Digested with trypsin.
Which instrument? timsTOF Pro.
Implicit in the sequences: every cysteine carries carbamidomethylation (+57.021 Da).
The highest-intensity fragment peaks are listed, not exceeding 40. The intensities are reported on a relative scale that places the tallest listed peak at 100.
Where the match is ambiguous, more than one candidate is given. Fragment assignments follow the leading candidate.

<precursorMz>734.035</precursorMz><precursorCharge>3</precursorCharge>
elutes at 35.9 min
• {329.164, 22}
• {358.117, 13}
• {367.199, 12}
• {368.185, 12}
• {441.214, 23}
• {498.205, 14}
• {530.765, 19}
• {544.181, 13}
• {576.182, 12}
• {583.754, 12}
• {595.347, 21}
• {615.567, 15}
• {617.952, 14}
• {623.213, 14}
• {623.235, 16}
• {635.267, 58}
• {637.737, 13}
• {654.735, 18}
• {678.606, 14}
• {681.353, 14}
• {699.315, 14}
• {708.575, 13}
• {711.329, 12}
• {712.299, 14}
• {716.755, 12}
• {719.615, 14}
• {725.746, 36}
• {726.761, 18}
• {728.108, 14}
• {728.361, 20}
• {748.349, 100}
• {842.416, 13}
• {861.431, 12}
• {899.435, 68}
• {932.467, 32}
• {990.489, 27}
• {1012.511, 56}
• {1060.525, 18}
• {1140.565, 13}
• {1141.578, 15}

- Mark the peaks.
  y3 +CYR (498.21); y4 +H (635.27); y5 +L (748.35); y6 +I (861.43); y8 +AQ (1060.53); y8^2+ (530.77); b5 (595.35); b7 +CS (842.42); b8 +G (899.44); b9 +L (1012.51); b10 +Q (1140.57); b3-H2O (367.20); b3-NH3 (368.19); b8-H2O^2+ (441.21); p-NH3^3+ (728.36); b10 13C (1141.58)

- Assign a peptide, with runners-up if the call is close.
  #1 RVEPICSGLQAQILHCYR - almost certain, 99%